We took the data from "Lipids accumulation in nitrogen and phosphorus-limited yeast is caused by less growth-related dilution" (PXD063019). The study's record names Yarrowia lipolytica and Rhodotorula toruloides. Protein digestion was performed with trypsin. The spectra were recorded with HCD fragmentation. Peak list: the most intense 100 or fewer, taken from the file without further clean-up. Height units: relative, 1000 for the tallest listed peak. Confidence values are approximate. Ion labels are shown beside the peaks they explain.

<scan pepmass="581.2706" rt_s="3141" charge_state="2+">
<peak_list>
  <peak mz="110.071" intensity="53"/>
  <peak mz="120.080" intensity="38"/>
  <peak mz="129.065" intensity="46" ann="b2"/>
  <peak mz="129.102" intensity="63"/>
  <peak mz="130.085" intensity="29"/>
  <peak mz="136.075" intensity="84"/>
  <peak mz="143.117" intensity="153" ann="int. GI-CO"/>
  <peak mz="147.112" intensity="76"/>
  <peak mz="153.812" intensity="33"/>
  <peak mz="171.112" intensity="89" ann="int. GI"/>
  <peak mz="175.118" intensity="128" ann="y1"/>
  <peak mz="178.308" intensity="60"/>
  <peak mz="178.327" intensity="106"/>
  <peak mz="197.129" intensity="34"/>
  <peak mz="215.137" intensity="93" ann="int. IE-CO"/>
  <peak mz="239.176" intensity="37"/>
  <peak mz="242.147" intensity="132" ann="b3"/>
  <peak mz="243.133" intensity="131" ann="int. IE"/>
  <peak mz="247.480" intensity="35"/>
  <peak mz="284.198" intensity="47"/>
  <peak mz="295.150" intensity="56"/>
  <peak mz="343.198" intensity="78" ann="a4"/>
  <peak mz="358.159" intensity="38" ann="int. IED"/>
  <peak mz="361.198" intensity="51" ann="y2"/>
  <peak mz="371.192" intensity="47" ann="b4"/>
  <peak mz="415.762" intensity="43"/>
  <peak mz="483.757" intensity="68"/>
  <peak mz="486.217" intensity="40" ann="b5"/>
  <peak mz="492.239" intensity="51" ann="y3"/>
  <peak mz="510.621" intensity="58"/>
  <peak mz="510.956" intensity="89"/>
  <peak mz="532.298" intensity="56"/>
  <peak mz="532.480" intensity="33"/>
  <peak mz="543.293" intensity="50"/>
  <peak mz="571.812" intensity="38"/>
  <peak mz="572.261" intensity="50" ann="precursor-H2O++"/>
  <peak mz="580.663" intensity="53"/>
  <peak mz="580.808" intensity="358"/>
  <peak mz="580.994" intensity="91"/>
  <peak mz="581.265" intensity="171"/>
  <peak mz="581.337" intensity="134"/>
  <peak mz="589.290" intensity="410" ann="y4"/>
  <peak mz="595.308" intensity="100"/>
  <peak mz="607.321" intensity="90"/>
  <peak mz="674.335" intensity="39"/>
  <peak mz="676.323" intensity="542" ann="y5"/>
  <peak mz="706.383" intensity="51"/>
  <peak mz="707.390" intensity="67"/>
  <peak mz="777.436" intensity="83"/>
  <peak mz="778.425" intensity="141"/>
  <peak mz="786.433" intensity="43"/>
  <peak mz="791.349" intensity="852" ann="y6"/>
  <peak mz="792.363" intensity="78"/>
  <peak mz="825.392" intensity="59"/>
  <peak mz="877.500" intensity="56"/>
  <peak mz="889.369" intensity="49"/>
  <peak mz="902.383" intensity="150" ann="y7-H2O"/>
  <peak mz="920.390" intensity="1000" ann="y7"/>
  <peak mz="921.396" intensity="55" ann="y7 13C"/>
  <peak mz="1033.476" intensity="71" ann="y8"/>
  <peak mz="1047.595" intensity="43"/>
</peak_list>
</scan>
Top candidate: AGIEDSPMWR
Certainty: 0.99
Calculated monoisotopic mass: 1160.5284 Da
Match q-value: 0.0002
Observed mass: 1160.527 Da
Residues whose order the peaks leave open: A1-G2